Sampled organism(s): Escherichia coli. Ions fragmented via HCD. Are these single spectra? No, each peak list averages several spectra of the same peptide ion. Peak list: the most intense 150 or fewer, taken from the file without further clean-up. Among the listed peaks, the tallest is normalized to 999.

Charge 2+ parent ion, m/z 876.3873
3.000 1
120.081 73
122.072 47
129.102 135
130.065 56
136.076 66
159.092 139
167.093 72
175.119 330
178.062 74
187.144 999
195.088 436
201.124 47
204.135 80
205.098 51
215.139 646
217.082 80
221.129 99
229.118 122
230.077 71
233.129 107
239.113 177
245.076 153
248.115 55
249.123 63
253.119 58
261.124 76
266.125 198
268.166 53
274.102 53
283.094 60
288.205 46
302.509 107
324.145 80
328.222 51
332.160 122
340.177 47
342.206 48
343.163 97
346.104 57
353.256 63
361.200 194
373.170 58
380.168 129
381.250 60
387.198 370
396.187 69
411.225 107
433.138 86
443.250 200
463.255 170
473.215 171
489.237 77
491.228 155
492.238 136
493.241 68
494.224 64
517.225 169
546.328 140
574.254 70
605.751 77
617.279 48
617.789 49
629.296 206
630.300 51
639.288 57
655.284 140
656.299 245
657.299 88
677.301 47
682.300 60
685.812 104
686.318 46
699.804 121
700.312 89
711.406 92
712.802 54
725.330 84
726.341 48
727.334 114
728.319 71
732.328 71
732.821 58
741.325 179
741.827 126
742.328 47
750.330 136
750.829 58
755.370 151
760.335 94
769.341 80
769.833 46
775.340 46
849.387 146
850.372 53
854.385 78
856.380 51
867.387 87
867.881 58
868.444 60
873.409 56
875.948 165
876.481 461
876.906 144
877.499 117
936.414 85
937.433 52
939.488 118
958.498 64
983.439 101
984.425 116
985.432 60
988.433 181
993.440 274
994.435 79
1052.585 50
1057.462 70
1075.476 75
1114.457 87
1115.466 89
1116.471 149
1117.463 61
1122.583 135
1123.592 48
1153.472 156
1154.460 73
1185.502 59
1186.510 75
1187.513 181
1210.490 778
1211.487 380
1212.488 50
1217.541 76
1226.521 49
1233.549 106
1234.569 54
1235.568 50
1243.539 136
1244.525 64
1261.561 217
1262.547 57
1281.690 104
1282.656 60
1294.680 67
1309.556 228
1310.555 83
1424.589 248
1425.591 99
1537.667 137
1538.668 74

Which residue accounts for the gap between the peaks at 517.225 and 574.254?
The spacing of 57.029 matches glycine (G), whose residue mass is 57.021.

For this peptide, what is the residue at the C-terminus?
Serine (S)

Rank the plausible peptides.
#1 GHANHGWLDSWHTFS (0.99)

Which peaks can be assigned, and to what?
immonium F (120.081), immonium W (159.092), a2 (167.093), b2 (195.088), b3-18 (248.115), y2 (253.119), b3 (266.125), b4 (380.168), y4-18 (473.215), a5 (489.237), y4 (491.228), b5 (517.225), b6 (574.254), y5 (677.301), b12^2 (699.804), b12^2+i (700.312), a7 (732.328), b13-18^2 (741.325), b13-18^2+i (741.827), b13-18^2+2i (742.328), b13^2 (750.330), b13^2+i (750.829), b7 (760.335), b8-17 (856.380), prec-18^2 (867.387), prec-18^2+i (867.881), b8 (873.409), b9 (988.433), b10-18 (1057.462), b10 (1075.476), y10-18 (1217.541), a11 (1233.549), a11+i (1234.569), a11+2i (1235.568), b11-18 (1243.539), b11-17 (1244.525), b11 (1261.561), b11+i (1262.547)

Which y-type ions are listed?
y2, y4 and y5.